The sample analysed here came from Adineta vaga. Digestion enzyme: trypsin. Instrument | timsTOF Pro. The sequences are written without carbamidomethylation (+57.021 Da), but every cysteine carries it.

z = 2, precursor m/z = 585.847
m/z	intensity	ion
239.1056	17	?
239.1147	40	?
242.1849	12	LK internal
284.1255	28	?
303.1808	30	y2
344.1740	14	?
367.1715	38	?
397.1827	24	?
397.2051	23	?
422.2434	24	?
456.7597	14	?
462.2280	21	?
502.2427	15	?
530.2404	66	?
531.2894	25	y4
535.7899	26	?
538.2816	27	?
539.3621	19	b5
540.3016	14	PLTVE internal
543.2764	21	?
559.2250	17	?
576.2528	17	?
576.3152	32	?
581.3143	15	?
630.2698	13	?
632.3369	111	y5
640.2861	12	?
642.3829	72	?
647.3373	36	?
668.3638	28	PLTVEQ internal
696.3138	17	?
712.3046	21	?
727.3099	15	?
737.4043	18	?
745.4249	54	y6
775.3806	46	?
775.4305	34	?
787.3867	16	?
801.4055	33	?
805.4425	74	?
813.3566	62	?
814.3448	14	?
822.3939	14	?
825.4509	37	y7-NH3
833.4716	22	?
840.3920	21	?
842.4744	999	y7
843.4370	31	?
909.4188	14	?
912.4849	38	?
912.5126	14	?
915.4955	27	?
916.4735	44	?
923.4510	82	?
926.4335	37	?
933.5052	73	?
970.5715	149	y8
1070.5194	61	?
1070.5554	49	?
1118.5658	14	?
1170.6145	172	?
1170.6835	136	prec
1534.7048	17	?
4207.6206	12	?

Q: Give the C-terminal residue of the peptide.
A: It is arginine (R).

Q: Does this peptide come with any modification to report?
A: No, none.

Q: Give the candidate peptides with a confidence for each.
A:
- SLKPLTVEQR: 0.99

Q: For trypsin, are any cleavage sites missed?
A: None present.

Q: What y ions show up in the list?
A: y2, y4, y5, y6, y7 and y8.

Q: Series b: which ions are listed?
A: b5.